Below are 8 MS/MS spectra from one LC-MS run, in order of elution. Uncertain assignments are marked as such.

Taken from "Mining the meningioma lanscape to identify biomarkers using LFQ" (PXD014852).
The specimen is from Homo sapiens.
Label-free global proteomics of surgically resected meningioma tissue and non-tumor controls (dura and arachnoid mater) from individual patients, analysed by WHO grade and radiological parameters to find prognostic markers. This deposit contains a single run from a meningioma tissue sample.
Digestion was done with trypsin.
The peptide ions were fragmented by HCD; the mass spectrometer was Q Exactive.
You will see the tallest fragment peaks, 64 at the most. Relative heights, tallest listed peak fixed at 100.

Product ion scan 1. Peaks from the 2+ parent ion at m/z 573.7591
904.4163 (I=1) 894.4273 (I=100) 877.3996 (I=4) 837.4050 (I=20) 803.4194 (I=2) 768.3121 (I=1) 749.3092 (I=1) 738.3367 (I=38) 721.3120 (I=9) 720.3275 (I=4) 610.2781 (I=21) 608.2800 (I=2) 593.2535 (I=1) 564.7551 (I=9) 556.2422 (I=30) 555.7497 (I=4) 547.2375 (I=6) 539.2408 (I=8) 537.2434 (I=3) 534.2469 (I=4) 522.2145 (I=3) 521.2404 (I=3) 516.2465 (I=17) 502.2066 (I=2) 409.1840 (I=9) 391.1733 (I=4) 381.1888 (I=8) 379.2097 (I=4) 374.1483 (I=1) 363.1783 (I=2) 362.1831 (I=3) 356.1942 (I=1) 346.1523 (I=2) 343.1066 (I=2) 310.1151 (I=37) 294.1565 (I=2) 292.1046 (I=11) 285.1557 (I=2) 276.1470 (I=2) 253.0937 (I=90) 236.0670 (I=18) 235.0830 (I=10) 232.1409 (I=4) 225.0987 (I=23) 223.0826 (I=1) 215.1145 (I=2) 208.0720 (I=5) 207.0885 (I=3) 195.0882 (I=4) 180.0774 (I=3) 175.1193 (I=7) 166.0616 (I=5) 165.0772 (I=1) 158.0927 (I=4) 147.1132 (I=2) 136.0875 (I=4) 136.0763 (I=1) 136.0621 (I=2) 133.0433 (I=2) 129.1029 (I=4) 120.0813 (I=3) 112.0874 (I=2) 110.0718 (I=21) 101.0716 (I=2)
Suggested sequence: DHGVQAC[+57.0215]FGR (very strong, 99%)
Backbone bonds with an ion: 9 of 9
From protein: Guanine nucleotide-binding protein G(i) subunit alpha-2 (GNAI2, P04899)
Residues the ladder does not order: none
Fragment ions:
904.4163 (I=1)[unknown] 894.4273 (I=100)[y8] 877.3996 (I=4)[y8-NH3] 837.4050 (I=20)[y7] 803.4194 (I=2)[unknown] 768.3121 (I=1)[b7] 749.3092 (I=1)[unknown] 738.3367 (I=38)[y6] 721.3120 (I=9)[y6-NH3] 720.3275 (I=4)[unknown] 610.2781 (I=21)[y5] 608.2800 (I=2)[b6] 593.2535 (I=1)[y5-NH3] 564.7551 (I=9)[parent-H2O++] 556.2422 (I=30)[unknown] 555.7497 (I=4)[unknown] 547.2375 (I=6)[unknown] 539.2408 (I=8)[y4] 537.2434 (I=3)[b5] 534.2469 (I=4)[unknown] 522.2145 (I=3)[y4-NH3] 521.2404 (I=3)[unknown] 516.2465 (I=17)[y9++] 502.2066 (I=2)[unknown] 409.1840 (I=9)[b4] 391.1733 (I=4)[b4-H2O] 381.1888 (I=8)[a4] 379.2097 (I=4)[y3] 374.1483 (I=1)[unknown] 363.1783 (I=2)[unknown] 362.1831 (I=3)[y3-NH3] 356.1942 (I=1)[internal GVQA] 346.1523 (I=2)[unknown] 343.1066 (I=2)[unknown] 310.1151 (I=37)[b3] 294.1565 (I=2)[internal HGV] 292.1046 (I=11)[b3-H2O] 285.1557 (I=2)[internal GVQ] 276.1470 (I=2)[unknown] 253.0937 (I=90)[b2] 236.0670 (I=18)[unknown] 235.0830 (I=10)[b2-H2O] 232.1409 (I=4)[y2] 225.0987 (I=23)[a2] 223.0826 (I=1)[unknown] 215.1145 (I=2)[y2-NH3] 208.0720 (I=5)[unknown] 207.0885 (I=3)[unknown] 195.0882 (I=4)[internal HG] 180.0774 (I=3)[unknown] 175.1193 (I=7)[y1] 166.0616 (I=5)[unknown] 165.0772 (I=1)[unknown] 158.0927 (I=4)[y1-NH3] 147.1132 (I=2)[unknown] 136.0875 (I=4)[unknown] 136.0763 (I=1)[unknown] 136.0621 (I=2)[unknown] 133.0433 (I=2)[immonium C(cam)] 129.1029 (I=4)[unknown] 120.0813 (I=3)[immonium F] 112.0874 (I=2)[immonium R-NH3] 110.0718 (I=21)[immonium H] 101.0716 (I=2)[immonium Q]

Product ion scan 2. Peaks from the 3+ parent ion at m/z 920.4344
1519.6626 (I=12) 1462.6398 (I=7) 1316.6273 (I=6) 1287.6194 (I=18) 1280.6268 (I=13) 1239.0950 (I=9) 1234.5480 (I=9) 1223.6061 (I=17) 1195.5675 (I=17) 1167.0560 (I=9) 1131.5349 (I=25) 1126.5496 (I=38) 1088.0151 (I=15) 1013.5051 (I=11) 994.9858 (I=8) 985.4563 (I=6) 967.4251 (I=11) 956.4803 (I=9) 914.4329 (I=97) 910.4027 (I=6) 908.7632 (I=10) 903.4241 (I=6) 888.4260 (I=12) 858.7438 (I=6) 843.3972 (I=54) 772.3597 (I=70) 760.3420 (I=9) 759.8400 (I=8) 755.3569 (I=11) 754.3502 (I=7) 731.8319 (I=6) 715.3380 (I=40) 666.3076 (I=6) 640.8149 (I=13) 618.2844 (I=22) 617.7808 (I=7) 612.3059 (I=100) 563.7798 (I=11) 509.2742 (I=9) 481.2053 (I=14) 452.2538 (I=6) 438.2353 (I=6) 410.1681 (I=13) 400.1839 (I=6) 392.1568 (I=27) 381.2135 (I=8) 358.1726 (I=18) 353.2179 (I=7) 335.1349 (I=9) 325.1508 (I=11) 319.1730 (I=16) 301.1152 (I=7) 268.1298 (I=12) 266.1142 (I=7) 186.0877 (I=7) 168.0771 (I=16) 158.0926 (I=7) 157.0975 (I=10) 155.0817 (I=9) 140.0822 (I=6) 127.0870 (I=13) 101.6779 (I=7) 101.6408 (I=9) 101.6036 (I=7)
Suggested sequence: QGPSGASGERGPP[+15.9949]GPMGPP[+15.9949]GLAGPP[+15.9949]GESGR (moderate, 70%)
Fragment ions:
1519.6626 (I=12)[b17-NH3] 1462.6398 (I=7)[b16-NH3] 1316.6273 (I=6)[unknown] 1287.6194 (I=18)[unknown] 1280.6268 (I=13)[y14] 1239.0950 (I=9)[unknown] 1234.5480 (I=9)[b14-NH3] 1223.6061 (I=17)[y13] 1195.5675 (I=17)[y26++] 1167.0560 (I=9)[y25++] 1131.5349 (I=25)[y24++] 1126.5496 (I=38)[y12] 1088.0151 (I=15)[y23++] 1013.5051 (I=11)[y11] 994.9858 (I=8)[y21++] 985.4563 (I=6)[b22-H2O++] 967.4251 (I=11)[b11-NH3] 956.4803 (I=9)[y10] 914.4329 (I=97)[parent-H2O+++] 910.4027 (I=6)[b10-NH3] 908.7632 (I=10)[unknown] 903.4241 (I=6)[unknown] 888.4260 (I=12)[y19++] 858.7438 (I=6)[y28+++] 843.3972 (I=54)[y9] 772.3597 (I=70)[y8] 760.3420 (I=9)[b17-NH3++] 759.8400 (I=8)[b17-H2O++] 755.3569 (I=11)[unknown] 754.3502 (I=7)[y8-H2O] 731.8319 (I=6)[unknown] 715.3380 (I=40)[y7] 666.3076 (I=6)[b15-NH3++] 640.8149 (I=13)[y14++] 618.2844 (I=22)[y6] 617.7808 (I=7)[b14-NH3++] 612.3059 (I=100)[y13++] 563.7798 (I=11)[y12++] 509.2742 (I=9)[internal PP[+15.9949]GLAG] 481.2053 (I=14)[b6-NH3] 452.2538 (I=6)[internal PP[+15.9949]GLA] 438.2353 (I=6)[unknown] 410.1681 (I=13)[b5-NH3] 400.1839 (I=6)[internal PSGAS] 392.1568 (I=27)[unknown] 381.2135 (I=8)[internal PP[+15.9949]GL] 358.1726 (I=18)[y7++] 353.2179 (I=7)[unknown] 335.1349 (I=9)[unknown] 325.1508 (I=11)[internal GPP[+15.9949]G] 319.1730 (I=16)[y3] 301.1152 (I=7)[unknown] 268.1298 (I=12)[internal GPP[+15.9949]] 266.1142 (I=7)[b3-NH3] 186.0877 (I=7)[b2] 168.0771 (I=16)[b2-H2O] 158.0926 (I=7)[a2] 157.0975 (I=10)[unknown] 155.0817 (I=9)[internal GP] 140.0822 (I=6)[unknown] 127.0870 (I=13)[internal GP-CO] 101.6779 (I=7)[unknown] 101.6408 (I=9)[unknown] 101.6036 (I=7)[unknown]

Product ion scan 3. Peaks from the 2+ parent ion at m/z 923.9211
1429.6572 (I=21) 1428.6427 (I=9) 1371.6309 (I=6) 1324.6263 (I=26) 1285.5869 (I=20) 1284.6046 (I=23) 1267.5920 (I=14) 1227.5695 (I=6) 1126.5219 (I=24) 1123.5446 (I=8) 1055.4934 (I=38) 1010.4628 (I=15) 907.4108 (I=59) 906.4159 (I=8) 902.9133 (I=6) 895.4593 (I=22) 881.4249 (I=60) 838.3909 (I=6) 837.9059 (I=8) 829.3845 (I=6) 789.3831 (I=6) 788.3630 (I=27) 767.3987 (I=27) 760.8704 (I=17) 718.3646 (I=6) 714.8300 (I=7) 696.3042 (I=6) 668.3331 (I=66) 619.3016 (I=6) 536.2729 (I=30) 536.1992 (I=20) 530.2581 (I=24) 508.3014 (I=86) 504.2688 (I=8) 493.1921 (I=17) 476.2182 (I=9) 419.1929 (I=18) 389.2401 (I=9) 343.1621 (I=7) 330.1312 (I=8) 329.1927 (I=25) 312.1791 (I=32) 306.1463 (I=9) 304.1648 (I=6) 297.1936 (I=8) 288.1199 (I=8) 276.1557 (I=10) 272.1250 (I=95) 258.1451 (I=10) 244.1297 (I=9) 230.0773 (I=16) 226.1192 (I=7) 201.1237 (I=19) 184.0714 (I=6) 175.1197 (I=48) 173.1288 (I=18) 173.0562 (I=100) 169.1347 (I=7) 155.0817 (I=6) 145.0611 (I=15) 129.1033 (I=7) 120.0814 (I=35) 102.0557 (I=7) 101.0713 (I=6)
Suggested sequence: [+43.0058]-EVFGSGTAC[+57.0215]QVC[+57.0215]PVHR (strong, 90%)
Backbone bonds with an ion: 14 of 15
From protein: Branched-chain-amino-acid aminotransferase, mitochondrial (BCAT2, O15382)
Residues the ladder does not order: P13-V14
Fragment ions:
1429.6572 (I=21)[unknown] 1428.6427 (I=9)[y13] 1371.6309 (I=6)[y12] 1324.6263 (I=26)[unknown] 1285.5869 (I=20)[unknown] 1284.6046 (I=23)[y11] 1267.5920 (I=14)[unknown] 1227.5695 (I=6)[y10] 1126.5219 (I=24)[y9] 1123.5446 (I=8)[unknown] 1055.4934 (I=38)[y8] 1010.4628 (I=15)[unknown] 907.4108 (I=59)[unknown] 906.4159 (I=8)[unknown] 902.9133 (I=6)[unknown] 895.4593 (I=22)[y7] 881.4249 (I=60)[unknown] 838.3909 (I=6)[unknown] 837.9059 (I=8)[y15++] 829.3845 (I=6)[y15-NH3++] 789.3831 (I=6)[unknown] 788.3630 (I=27)[y14++] 767.3987 (I=27)[y6] 760.8704 (I=17)[unknown] 718.3646 (I=6)[unknown] 714.8300 (I=7)[y13++] 696.3042 (I=6)[unknown] 668.3331 (I=66)[y5] 619.3016 (I=6)[unknown] 536.2729 (I=30)[unknown] 536.1992 (I=20)[unknown] 530.2581 (I=24)[unknown] 508.3014 (I=86)[y4] 504.2688 (I=8)[unknown] 493.1921 (I=17)[unknown] 476.2182 (I=9)[b4] 419.1929 (I=18)[b3] 389.2401 (I=9)[unknown] 343.1621 (I=7)[unknown] 330.1312 (I=8)[unknown] 329.1927 (I=25)[unknown] 312.1791 (I=32)[y2] 306.1463 (I=9)[unknown] 304.1648 (I=6)[internal VFG] 297.1936 (I=8)[unknown] 288.1199 (I=8)[unknown] 276.1557 (I=10)[unknown] 272.1250 (I=95)[b2] 258.1451 (I=10)[unknown] 244.1297 (I=9)[a2] 230.0773 (I=16)[unknown] 226.1192 (I=7)[unknown] 201.1237 (I=19)[unknown] 184.0714 (I=6)[unknown] 175.1197 (I=48)[y1] 173.1288 (I=18)[unknown] 173.0562 (I=100)[b1] 169.1347 (I=7)[unknown] 155.0817 (I=6)[unknown] 145.0611 (I=15)[a1] 129.1033 (I=7)[unknown] 120.0814 (I=35)[immonium F] 102.0557 (I=7)[immonium E] 101.0713 (I=6)[immonium Q]

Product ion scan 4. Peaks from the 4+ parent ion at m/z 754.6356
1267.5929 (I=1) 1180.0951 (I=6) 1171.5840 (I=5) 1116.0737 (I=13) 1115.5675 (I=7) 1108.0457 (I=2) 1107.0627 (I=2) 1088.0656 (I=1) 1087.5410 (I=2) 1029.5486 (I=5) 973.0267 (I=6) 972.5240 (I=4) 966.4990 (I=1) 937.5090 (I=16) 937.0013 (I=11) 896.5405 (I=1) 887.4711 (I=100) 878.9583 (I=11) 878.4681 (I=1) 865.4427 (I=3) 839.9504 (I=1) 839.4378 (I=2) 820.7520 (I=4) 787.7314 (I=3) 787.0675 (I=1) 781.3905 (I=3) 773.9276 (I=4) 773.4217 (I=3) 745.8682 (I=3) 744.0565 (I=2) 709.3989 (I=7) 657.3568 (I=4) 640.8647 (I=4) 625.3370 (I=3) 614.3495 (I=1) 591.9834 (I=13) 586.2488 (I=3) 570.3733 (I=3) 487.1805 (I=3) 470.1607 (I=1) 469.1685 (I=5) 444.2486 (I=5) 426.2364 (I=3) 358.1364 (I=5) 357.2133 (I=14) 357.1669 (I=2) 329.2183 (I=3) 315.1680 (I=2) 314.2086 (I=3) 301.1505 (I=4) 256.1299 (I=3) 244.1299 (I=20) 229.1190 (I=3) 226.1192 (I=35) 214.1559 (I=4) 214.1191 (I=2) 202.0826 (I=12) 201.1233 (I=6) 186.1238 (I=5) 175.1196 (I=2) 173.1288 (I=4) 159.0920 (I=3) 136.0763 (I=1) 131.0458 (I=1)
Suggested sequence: [+43.0058]-SLLSNVEGDNAVPMQHNNRPTQPLKGR (strong, 90%)
Backbone bonds with an ion: 16 of 26
From protein: Carbonic anhydrase 1 (CA1, P00915)
Residues the ladder does not order: N5-V6, G8-D9, P13-M14, N17-R19, P20-Q22, P23-G26
Fragment ions:
1267.5929 (I=1)[unknown] 1180.0951 (I=6)[y21++] 1171.5840 (I=5)[y21-NH3++] 1116.0737 (I=13)[y20++ isotope] 1115.5675 (I=7)[y20++] 1108.0457 (I=2)[unknown] 1107.0627 (I=2)[y20-NH3++] 1088.0656 (I=1)[unknown] 1087.5410 (I=2)[unknown] 1029.5486 (I=5)[y18++] 973.0267 (I=6)[y17++ isotope] 972.5240 (I=4)[y17++] 966.4990 (I=1)[unknown] 937.5090 (I=16)[y16++ isotope] 937.0013 (I=11)[y16++] 896.5405 (I=1)[y8] 887.4711 (I=100)[y15++] 878.9583 (I=11)[y15-NH3++] 878.4681 (I=1)[y15-H2O++] 865.4427 (I=3)[unknown] 839.9504 (I=1)[unknown] 839.4378 (I=2)[unknown] 820.7520 (I=4)[unknown] 787.7314 (I=3)[unknown] 787.0675 (I=1)[y21+++] 781.3905 (I=3)[unknown] 773.9276 (I=4)[y13++ isotope] 773.4217 (I=3)[y13++] 745.8682 (I=3)[unknown] 744.0565 (I=2)[y20+++] 709.3989 (I=7)[y12++] 657.3568 (I=4)[b6] 640.8647 (I=4)[y11++] 625.3370 (I=3)[unknown] 614.3495 (I=1)[unknown] 591.9834 (I=13)[y15+++] 586.2488 (I=3)[unknown] 570.3733 (I=3)[y5] 487.1805 (I=3)[unknown] 470.1607 (I=1)[unknown] 469.1685 (I=5)[unknown] 444.2486 (I=5)[b4] 426.2364 (I=3)[b4-H2O] 358.1364 (I=5)[internal GDNA] 357.2133 (I=14)[b3] 357.1669 (I=2)[unknown] 329.2183 (I=3)[a3] 315.1680 (I=2)[internal LSN] 314.2086 (I=3)[internal LLS] 301.1505 (I=4)[internal SNV] 256.1299 (I=3)[unknown] 244.1299 (I=20)[b2] 229.1190 (I=3)[internal VE] 226.1192 (I=35)[b2-H2O] 214.1559 (I=4)[unknown] 214.1191 (I=2)[internal NV] 202.0826 (I=12)[internal SN] 201.1233 (I=6)[internal LS] 186.1238 (I=5)[internal KG] 175.1196 (I=2)[y1] 173.1288 (I=4)[internal LS-CO] 159.0920 (I=3)[unknown] 136.0763 (I=1)[unknown] 131.0458 (I=1)[b1]

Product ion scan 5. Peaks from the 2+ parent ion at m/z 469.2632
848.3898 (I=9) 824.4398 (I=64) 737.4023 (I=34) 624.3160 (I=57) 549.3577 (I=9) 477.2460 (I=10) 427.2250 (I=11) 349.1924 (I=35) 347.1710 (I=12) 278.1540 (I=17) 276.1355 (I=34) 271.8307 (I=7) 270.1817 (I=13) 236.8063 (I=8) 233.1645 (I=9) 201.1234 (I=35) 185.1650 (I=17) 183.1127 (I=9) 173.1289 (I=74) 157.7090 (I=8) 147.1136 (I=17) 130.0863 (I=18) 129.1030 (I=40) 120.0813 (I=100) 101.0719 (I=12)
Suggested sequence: ISLFQAMK (very strong, 99%)
Backbone bonds with an ion: 7 of 7
From protein: Plectin (PLEC, Q15149)
Residues the ladder does not order: none
Fragment ions:
848.3898 (I=9)[unknown] 824.4398 (I=64)[y7] 737.4023 (I=34)[y6] 624.3160 (I=57)[y5] 549.3577 (I=9)[unknown] 477.2460 (I=10)[y4] 427.2250 (I=11)[unknown] 349.1924 (I=35)[y3] 347.1710 (I=12)[internal FQA] 278.1540 (I=17)[y2] 276.1355 (I=34)[internal FQ] 271.8307 (I=7)[unknown] 270.1817 (I=13)[unknown] 236.8063 (I=8)[unknown] 233.1645 (I=9)[unknown] 201.1234 (I=35)[b2] 185.1650 (I=17)[unknown] 183.1127 (I=9)[b2-H2O] 173.1289 (I=74)[a2] 157.7090 (I=8)[unknown] 147.1136 (I=17)[y1] 130.0863 (I=18)[y1-NH3] 129.1030 (I=40)[y1-H2O] 120.0813 (I=100)[immonium F] 101.0719 (I=12)[immonium Q]

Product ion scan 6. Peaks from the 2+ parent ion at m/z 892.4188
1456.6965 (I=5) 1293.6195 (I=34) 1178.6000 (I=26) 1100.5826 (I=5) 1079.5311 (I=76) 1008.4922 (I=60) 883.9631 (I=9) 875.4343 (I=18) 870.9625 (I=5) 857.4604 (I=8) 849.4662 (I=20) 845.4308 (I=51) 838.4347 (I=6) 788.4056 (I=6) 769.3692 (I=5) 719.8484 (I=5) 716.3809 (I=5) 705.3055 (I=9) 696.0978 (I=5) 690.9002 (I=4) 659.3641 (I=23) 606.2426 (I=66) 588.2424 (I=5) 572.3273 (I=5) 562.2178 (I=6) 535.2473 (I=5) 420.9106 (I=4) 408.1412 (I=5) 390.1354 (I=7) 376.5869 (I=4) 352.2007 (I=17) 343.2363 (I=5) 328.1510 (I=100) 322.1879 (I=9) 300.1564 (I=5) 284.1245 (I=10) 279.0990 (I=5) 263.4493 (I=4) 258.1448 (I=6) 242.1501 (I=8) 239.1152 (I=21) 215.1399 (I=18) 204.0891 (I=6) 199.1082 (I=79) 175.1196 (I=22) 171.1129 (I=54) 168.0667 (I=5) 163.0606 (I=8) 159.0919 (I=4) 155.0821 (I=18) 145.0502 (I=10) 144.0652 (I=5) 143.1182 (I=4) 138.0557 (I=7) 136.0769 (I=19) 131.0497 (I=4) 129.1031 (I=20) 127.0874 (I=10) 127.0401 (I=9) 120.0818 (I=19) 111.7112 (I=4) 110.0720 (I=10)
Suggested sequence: [+26.0157]-TAEYDVAYGESHLFR (strong, 85%)
Backbone bonds with an ion: 12 of 14
From protein: Collagen alpha-1(VI) chain (COL6A1, P12109)
Residues the ladder does not order: T1-A2, H12-L13
Fragment ions:
1456.6965 (I=5)[y12] 1293.6195 (I=34)[y11] 1178.6000 (I=26)[y10] 1100.5826 (I=5)[unknown] 1079.5311 (I=76)[y9] 1008.4922 (I=60)[y8] 883.9631 (I=9)[unknown] 875.4343 (I=18)[unknown] 870.9625 (I=5)[unknown] 857.4604 (I=8)[unknown] 849.4662 (I=20)[unknown] 845.4308 (I=51)[y7] 838.4347 (I=6)[unknown] 788.4056 (I=6)[y6] 769.3692 (I=5)[unknown] 719.8484 (I=5)[y12-H2O++] 716.3809 (I=5)[unknown] 705.3055 (I=9)[b6] 696.0978 (I=5)[unknown] 690.9002 (I=4)[unknown] 659.3641 (I=23)[y5] 606.2426 (I=66)[b5] 588.2424 (I=5)[unknown] 572.3273 (I=5)[y4] 562.2178 (I=6)[unknown] 535.2473 (I=5)[unknown] 420.9106 (I=4)[unknown] 408.1412 (I=5)[internal EYD] 390.1354 (I=7)[unknown] 376.5869 (I=4)[unknown] 352.2007 (I=17)[unknown] 343.2363 (I=5)[unknown] 328.1510 (I=100)[b3] 322.1879 (I=9)[y2] 300.1564 (I=5)[a3] 284.1245 (I=10)[unknown] 279.0990 (I=5)[internal YD] 263.4493 (I=4)[unknown] 258.1448 (I=6)[unknown] 242.1501 (I=8)[unknown] 239.1152 (I=21)[unknown] 215.1399 (I=18)[unknown] 204.0891 (I=6)[unknown] 199.1082 (I=79)[b2] 175.1196 (I=22)[y1] 171.1129 (I=54)[a2] 168.0667 (I=5)[unknown] 163.0606 (I=8)[unknown] 159.0919 (I=4)[unknown] 155.0821 (I=18)[unknown] 145.0502 (I=10)[unknown] 144.0652 (I=5)[unknown] 143.1182 (I=4)[unknown] 138.0557 (I=7)[unknown] 136.0769 (I=19)[immonium Y] 131.0497 (I=4)[unknown] 129.1031 (I=20)[unknown] 127.0874 (I=10)[unknown] 127.0401 (I=9)[unknown] 120.0818 (I=19)[immonium F] 111.7112 (I=4)[unknown] 110.0720 (I=10)[immonium H]

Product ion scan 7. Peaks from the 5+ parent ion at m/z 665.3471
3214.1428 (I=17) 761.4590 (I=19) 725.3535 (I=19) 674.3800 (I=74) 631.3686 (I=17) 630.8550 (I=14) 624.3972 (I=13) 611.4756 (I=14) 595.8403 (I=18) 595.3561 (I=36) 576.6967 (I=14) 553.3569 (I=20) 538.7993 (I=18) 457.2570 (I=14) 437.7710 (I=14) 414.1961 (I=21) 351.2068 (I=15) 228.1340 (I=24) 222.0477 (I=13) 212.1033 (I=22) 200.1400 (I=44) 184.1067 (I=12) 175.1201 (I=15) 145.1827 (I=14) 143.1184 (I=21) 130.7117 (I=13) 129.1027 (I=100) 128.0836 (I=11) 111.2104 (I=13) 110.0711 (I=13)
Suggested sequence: [+57.0215]-VADALTNAVAHVDDMPNALSALSDLHAHKLR (weak, 40%)
Fragment ions:
3214.1428 (I=17)[unknown] 761.4590 (I=19)[y6] 725.3535 (I=19)[b14++] 674.3800 (I=74)[y12++] 631.3686 (I=17)[unknown] 630.8550 (I=14)[y11++] 624.3972 (I=13)[y5] 611.4756 (I=14)[unknown] 595.8403 (I=18)[unknown] 595.3561 (I=36)[unknown] 576.6967 (I=14)[unknown] 553.3569 (I=20)[y4] 538.7993 (I=18)[y9++] 457.2570 (I=14)[unknown] 437.7710 (I=14)[y7++] 414.1961 (I=21)[b4] 351.2068 (I=15)[unknown] 228.1340 (I=24)[b2] 222.0477 (I=13)[unknown] 212.1033 (I=22)[internal PN] 200.1400 (I=44)[a2] 184.1067 (I=12)[internal PN-CO] 175.1201 (I=15)[y1] 145.1827 (I=14)[unknown] 143.1184 (I=21)[unknown] 130.7117 (I=13)[unknown] 129.1027 (I=100)[a1] 128.0836 (I=11)[unknown] 111.2104 (I=13)[unknown] 110.0711 (I=13)[immonium H]

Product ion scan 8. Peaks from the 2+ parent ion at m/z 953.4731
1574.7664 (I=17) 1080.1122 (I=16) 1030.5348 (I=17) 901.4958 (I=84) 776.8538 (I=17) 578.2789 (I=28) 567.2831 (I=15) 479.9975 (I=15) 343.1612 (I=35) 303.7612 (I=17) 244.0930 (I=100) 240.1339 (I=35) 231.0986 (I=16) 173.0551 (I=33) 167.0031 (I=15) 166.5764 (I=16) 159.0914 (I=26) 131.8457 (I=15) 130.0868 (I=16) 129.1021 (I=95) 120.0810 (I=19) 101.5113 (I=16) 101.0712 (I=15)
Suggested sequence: [+43.0058]-EAVEKEFEPLLNWMK (weak, 40%)
Fragment ions:
1574.7664 (I=17)[unknown] 1080.1122 (I=16)[unknown] 1030.5348 (I=17)[y8] 901.4958 (I=84)[y7] 776.8538 (I=17)[unknown] 578.2789 (I=28)[y4] 567.2831 (I=15)[unknown] 479.9975 (I=15)[unknown] 343.1612 (I=35)[b3] 303.7612 (I=17)[unknown] 244.0930 (I=100)[b2] 240.1339 (I=35)[unknown] 231.0986 (I=16)[unknown] 173.0551 (I=33)[b1] 167.0031 (I=15)[unknown] 166.5764 (I=16)[unknown] 159.0914 (I=26)[immonium W] 131.8457 (I=15)[unknown] 130.0868 (I=16)[y1-NH3] 129.1021 (I=95)[y1-H2O] 120.0810 (I=19)[immonium F] 101.5113 (I=16)[unknown] 101.0712 (I=15)[unknown]